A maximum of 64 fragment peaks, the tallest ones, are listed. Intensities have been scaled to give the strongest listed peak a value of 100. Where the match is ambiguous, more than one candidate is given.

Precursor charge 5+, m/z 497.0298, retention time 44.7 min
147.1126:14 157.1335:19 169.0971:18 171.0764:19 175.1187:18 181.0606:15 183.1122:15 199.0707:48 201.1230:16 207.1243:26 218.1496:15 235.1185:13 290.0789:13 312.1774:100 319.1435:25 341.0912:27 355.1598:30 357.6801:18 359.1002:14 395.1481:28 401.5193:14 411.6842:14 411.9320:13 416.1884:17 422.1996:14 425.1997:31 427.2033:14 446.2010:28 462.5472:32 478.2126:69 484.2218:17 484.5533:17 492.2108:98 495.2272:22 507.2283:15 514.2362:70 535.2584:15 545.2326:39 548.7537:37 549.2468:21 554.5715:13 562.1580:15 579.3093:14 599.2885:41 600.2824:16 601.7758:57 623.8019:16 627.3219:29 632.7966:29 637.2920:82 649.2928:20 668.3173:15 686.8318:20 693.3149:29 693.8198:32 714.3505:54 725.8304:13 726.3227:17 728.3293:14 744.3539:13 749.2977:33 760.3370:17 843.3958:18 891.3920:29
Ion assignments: 175.1187 y1+, 312.1774 y2+, 427.2033 y3+, 514.2362 y4+, 627.3219 y5+, 714.3505 y6+, 357.6801 y6++, 843.3958 y7+, 422.1996 y7++, 693.3149 y13++, 462.5472 y13+++, 395.1481 b3+, 749.2977 b6+, 548.7537 b9++, 632.7966 b11++, 668.3173 b12++, 725.8304 b13++, 484.2218 b13+++, 507.2283 y9-H2O++, 760.3370 b14-H2O++, 169.0971 internal-PA, 183.1122 internal-SL-H2O, 201.1230 internal-SL, 207.1243 internal-HP-CO, 235.1185 internal-HP, 355.1598 internal-PEQ, 484.5533 b13+++ M+1, 693.8198 y13++ M+1
Call: PC[Carbamidomethyl]HPEQPHLPAADSTESLSDHR
Chance of being right: 99%
Other contenders: none close
Modifications: carbamidomethylation on C2
Calculated monoisotopic mass: 2480.1139 Da
Bonds covered: 13 of 21

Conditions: Organism of origin: Homo sapiens. Recorded for this sample: strain: NB4; material: cells; medium: RPMI-1640; method: label-free nanoLC-MS/MS, Q Exactive, Top10 HCD. Ion dissociation was performed by HCD.